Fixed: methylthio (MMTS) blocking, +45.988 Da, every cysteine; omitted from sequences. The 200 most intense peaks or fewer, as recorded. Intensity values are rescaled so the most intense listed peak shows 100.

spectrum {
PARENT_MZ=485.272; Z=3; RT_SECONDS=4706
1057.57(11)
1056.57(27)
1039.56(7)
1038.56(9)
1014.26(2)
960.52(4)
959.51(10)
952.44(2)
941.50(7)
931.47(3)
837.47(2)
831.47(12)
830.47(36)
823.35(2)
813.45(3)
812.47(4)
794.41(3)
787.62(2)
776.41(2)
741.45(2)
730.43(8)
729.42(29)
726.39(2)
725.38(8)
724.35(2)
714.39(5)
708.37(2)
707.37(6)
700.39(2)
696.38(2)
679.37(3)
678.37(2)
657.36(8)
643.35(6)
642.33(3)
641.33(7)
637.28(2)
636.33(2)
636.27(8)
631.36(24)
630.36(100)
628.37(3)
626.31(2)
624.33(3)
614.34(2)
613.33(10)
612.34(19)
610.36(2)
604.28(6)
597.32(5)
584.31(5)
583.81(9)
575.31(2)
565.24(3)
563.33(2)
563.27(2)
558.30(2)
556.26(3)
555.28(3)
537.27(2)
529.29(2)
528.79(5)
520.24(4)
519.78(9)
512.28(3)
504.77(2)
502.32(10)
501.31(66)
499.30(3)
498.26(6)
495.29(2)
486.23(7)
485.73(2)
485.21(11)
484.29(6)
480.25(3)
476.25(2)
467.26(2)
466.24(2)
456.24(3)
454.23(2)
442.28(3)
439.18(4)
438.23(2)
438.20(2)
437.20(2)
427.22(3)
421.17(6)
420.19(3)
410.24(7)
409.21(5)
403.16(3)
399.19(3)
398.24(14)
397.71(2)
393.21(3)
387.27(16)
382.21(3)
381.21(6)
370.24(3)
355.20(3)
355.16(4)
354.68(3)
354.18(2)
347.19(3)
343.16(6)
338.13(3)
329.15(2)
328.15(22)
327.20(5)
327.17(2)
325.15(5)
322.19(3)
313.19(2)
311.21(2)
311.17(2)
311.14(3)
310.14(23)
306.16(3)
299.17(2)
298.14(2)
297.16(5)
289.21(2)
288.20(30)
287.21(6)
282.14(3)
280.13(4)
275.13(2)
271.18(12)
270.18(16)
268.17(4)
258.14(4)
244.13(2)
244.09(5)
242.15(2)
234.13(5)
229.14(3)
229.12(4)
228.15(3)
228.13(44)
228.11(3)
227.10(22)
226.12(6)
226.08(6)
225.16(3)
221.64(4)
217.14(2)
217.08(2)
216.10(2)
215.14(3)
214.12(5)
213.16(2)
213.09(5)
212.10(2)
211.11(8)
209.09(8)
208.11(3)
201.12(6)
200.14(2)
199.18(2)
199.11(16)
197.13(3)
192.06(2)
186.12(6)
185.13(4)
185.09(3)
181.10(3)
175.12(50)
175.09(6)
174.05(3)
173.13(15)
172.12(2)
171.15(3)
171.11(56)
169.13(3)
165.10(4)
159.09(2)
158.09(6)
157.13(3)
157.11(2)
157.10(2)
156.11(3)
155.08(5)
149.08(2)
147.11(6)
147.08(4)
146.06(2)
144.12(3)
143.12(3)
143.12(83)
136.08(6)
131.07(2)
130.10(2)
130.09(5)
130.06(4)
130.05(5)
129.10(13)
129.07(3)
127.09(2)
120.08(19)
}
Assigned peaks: 175.12 is y_1 | 288.20 is y_2 | 387.27 is y_3 | 501.31 is y_4 | 630.36 is y_5 | 729.42 is y_6 | 830.47 is y_7 | 959.51 is y_8 | 1056.57 is y_9 | 528.79 is y_9^2+ | 171.11 is b_2 | 270.18 is b_3 | 398.24 is b_4 | 495.29 is b_5 | 624.33 is b_6 | 725.38 is b_7 | 157.11 is y_1-18 | 158.09 is y_1-17 | 271.18 is y_2-17 | 370.24 is y_3-17 | 612.34 is y_5-18 | 613.33 is y_5-17 | 812.47 is y_7-18 | 941.50 is y_8-18 | 1038.56 is y_9-18 | 519.78 is y_9-18^2+ | 583.81 is y_10-18^2+ | 381.21 is b_4-17 | 707.37 is b_7-18 | 143.12 is a_2 | 173.13 is internal-TV-28 | 186.12 is internal-NV-28 | 199.11 is internal-PE-28 | 200.14 is internal-VQ-28 | 201.12 is internal-TV | 209.09 is internal-PE-18 | 211.11 is internal-VE-18 | 213.16 is internal-VL | 214.12 is internal-NV | 216.10 is internal-EN-28 | 226.08 is internal-EN-18 | 226.12 is internal-QP | 227.10 is internal-PE | 228.13 is internal-VQ | 229.12 is internal-VE | 244.09 is internal-EN | 310.14 is internal-PET-18 | 325.15 is internal-VEN-18 | 327.20 is internal-VVQ | 328.15 is internal-PET | 343.16 is internal-VEN | 355.16 is internal-QPE | 427.22 is internal-PETV | 454.23 is internal-VQPE | 456.24 is internal-ENVL | 556.26 is internal-PETVE | 144.12 is a_2 13C | 172.12 is b_2 13C | 228.11 is internal-PE 13C | 229.14 is internal-VQ 13C | 289.21 is y_2 13C | 311.14 is internal-PET-18 13C | 329.15 is internal-PET 13C | 502.32 is y_4 13C | 529.29 is y_9^2+ 13C | 584.31 is y_10-18^2+ 13C | 614.34 is y_5-17 13C | 631.36 is y_5 13C | 708.37 is b_7-18 13C | 726.39 is b_7 13C | 730.43 is y_6 13C | 831.47 is y_7 13C | 960.52 is y_8 13C | 1039.56 is y_9-18 13C | 1057.57 is y_9 13C
Call: AVVQPETVENVLR
Match confidence: 99%
Runners-up: -
Mods: none; Calculated mass: 1452.7936 Da; Bond coverage: 11 of 12; Observed mass: 1452.794 Da; Stretches of unproven order: A1-V2

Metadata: The analysed material came from Marchantia polymorpha. Enzyme used for proteolysis: trypsin. Instrument used: Orbitrap Exploris 480. Fragmentation used: HCD.